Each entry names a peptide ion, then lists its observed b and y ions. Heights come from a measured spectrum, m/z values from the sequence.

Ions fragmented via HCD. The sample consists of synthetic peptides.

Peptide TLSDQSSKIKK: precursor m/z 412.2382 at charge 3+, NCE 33
```
(147.113,100.0) y1
(215.139,26.0) b2
(275.208,45.0) y2
(388.292,11.0) y3
(409.758,21.0) y7++
(467.272,29.0) y8++
(510.788,74.0) y9++
(544.801,11.0) b10++
(567.330,18.0) y10++
(603.419,22.0) y5
(690.451,74.0) y6
(818.509,17.0) y7
```

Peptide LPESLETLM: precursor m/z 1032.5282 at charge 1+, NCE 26
```
(211.144,5.0) b2
(263.142,2.0) y2
(340.187,9.0) b3
(364.190,2.0) y3
(427.219,28.0) b4
(493.233,3.0) y4
(540.303,30.0) b5
(606.317,4.0) y5
(669.345,92.0) b6
(693.349,4.0) y6
(770.393,100.0) b7
(822.391,1.0) y7
(883.477,99.0) b8
(919.444,16.0) y8
```

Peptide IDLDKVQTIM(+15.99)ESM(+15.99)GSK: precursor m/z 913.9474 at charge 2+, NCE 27
```
(147.113,17.9) y1
(229.118,28.6) b2
(234.145,7.1) y2
(291.166,14.3) y3
(342.202,7.1) b3
(438.202,10.7) y4
(457.229,35.7) b4
(525.234,21.4) y5
(585.324,32.2) b5
(654.276,14.3) y6
(684.393,100.0) b6
(685.836,35.7) y12++
(743.350,25.0) y13++
(799.892,85.7) y14++
(801.312,39.3) y7
(812.451,35.7) b7
(857.405,35.7) y15++
(1015.443,57.1) y9
(1026.583,21.4) b9
(1143.502,92.9) y10
(1242.570,50.0) y11
(1302.661,10.7) b11
(1370.665,10.7) y12
(1485.692,7.1) y13
(1680.782,7.1) b15
```

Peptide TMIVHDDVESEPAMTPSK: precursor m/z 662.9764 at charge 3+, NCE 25
```
(147.113,5.0) y1
(233.095,13.0) b2
(331.198,15.0) y3
(366.191,92.0) y7++
(432.245,7.0) y4
(520.740,11.0) b9++
(563.286,8.0) y5
(564.255,7.0) b10++
(628.777,3.0) b11++
(634.323,8.0) y6
(731.376,100.0) y7
(812.361,9.0) b7
(821.375,4.0) y15++
(860.418,5.0) y8
(877.392,4.0) b16++
(877.917,9.0) y16++
(911.429,20.0) b8
(947.450,16.0) y9
(1040.472,53.0) b9
(1076.493,3.0) y10
(1127.504,10.0) b10
(1256.546,21.0) b11
```

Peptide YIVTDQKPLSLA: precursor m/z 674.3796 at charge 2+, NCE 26
```
(203.139,9.0) y2
(277.155,100.0) b2
(290.171,4.0) y3
(376.223,18.0) b3
(477.271,6.0) b4
(500.308,17.0) y5
(536.306,10.0) y10++
(573.314,2.0) b10++
(592.298,3.0) b5
(592.848,3.0) y11++
(628.403,12.0) y6
(720.356,4.0) b6
(756.461,15.0) y7
(848.451,3.0) b7
(871.488,27.0) y8
(972.536,75.0) y9
(1058.588,7.0) b9
(1071.604,91.0) y10
(1145.620,7.0) b10
```

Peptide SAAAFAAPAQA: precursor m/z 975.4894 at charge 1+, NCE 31
```
(159.076,2.0) b2
(218.114,24.0) y2
(230.114,8.0) b3
(289.151,8.0) y3
(301.151,14.0) b4
(386.203,100.0) y4
(448.219,10.0) b5
(457.241,25.0) y5
(519.256,22.0) b6
(528.278,2.0) y6
(590.293,9.0) b7
(687.346,2.0) b8
```

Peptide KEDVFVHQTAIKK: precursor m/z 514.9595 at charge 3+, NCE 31
```
(147.113,82.6) y1
(258.145,8.7) b2
(275.208,34.8) y2
(344.721,4.3) y6++
(373.172,13.0) b3
(388.292,8.7) y3
(413.251,52.2) y7++
(428.222,26.1) b7++
(459.329,13.0) y4
(462.785,8.7) y8++
(472.240,13.0) b4
(492.251,26.1) b8++
(536.319,26.1) y9++
(542.775,21.7) b9++
(560.377,39.1) y5
(578.293,47.8) b10++
(585.853,21.7) y10++
(619.309,17.4) b5
(634.835,26.1) b11++
(643.367,52.2) y11++
(688.435,43.5) y6
(698.883,34.8) b12++
(707.888,100.0) y12++
(718.377,39.1) b6
(825.494,26.1) y7
(855.436,13.0) b7
(924.562,8.7) y8
(1155.579,4.3) b10
(1268.663,8.7) b11
```

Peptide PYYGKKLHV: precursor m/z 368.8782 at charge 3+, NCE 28
```
(118.086,31.0) y1
(248.666,3.0) y4++
(255.145,58.0) y2
(261.123,47.0) b2
(305.155,4.0) b5++
(312.713,4.0) y5++
(341.224,16.0) y6++
(368.229,32.0) y3
(422.756,83.0) y7++
(424.187,8.0) b3
(481.208,10.0) b4
(494.274,22.0) b8++
(496.324,32.0) y4
(504.287,100.0) y8++
(609.303,3.0) b5
(624.419,9.0) y5
(681.441,82.0) y6
(737.398,2.0) b6
(844.504,23.0) y7
(850.482,3.0) b7
```

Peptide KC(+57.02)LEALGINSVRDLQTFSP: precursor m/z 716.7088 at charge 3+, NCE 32
```
(116.071,100.0) y1
(203.103,67.0) y2
(289.133,6.0) b2
(386.705,3.0) b7++
(402.217,3.0) b3
(531.260,4.0) b4
(543.784,2.0) b10++
(602.297,8.0) b5
(671.369,3.0) b12++
(715.381,10.0) b6
(728.882,8.0) b13++
(772.402,15.0) b7
(785.424,14.0) b14++
(849.454,24.0) b15++
(885.486,8.0) b8
(899.978,18.0) b16++
(973.512,6.0) b17++
(999.529,2.0) b9
(1017.028,6.0) b18++
```

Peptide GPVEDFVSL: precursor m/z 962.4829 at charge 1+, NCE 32
```
(155.081,100.0) b2
(219.134,12.0) y2
(254.150,97.0) b3
(318.202,4.0) y3
(383.193,65.0) b4
(498.219,96.0) b5
(645.288,54.0) b6
(744.356,20.0) b7
(831.388,5.0) b8
```

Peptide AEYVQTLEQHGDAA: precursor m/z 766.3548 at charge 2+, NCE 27
```
(161.092,6.0) y2
(201.087,50.0) b2
(276.119,2.0) y3
(364.150,100.0) b3
(463.219,23.0) b4
(470.199,19.0) y5
(535.249,5.0) y10++
(591.277,8.0) b5
(598.258,10.0) y6
(666.315,7.0) y12++
(686.312,3.0) b12++
(721.831,4.0) b13++
(727.301,32.0) y7
(840.385,30.0) y8
(941.432,64.0) y9
(1069.491,62.0) y10
(1168.559,32.0) y11
(1331.623,13.0) y12
```

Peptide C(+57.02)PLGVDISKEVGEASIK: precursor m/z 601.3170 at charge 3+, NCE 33
```
(147.113,41.0) y1
(258.091,17.0) b2
(260.197,22.0) y2
(347.229,19.0) y3
(371.175,78.0) b3
(418.266,25.0) y4
(428.196,16.0) b4
(480.772,15.0) y9++
(524.288,22.0) y10++
(527.265,15.0) b5
(547.309,9.0) y5
(550.276,9.0) b10++
(580.830,20.0) y11++
(599.810,2.0) b11++
(604.330,83.0) y6
(638.343,31.0) y12++
(642.292,35.0) b6
(687.877,16.0) y13++
(692.842,2.0) b13++
(703.398,69.0) y7
(716.388,100.0) y14++
(755.376,14.0) b7
(771.877,2.0) b15++
(772.930,60.0) y15++
(821.457,32.0) y16++
(832.441,81.0) y8
(842.408,11.0) b8
(960.536,21.0) y9
(970.503,2.0) b9
(1047.568,39.0) y10
(1160.652,8.0) y11
(1275.679,6.0) y12
```

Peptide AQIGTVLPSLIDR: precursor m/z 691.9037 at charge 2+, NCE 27
```
(175.119,6.0) y1
(200.103,100.0) b2
(290.146,3.0) y2
(313.187,18.0) b3
(350.703,1.0) y6++
(370.208,5.0) b4
(403.230,3.0) y3
(407.245,1.0) y7++
(471.256,5.0) b5
(507.303,2.0) y9++
(570.325,10.0) b6
(592.356,6.0) y11++
(603.346,3.0) y5
(656.385,1.0) y12++
(683.409,23.0) b7
(700.399,96.0) y6
(813.483,56.0) y7
(912.551,27.0) y8
(1013.599,16.0) y9
(1070.620,64.0) y10
(1183.704,35.0) y11
```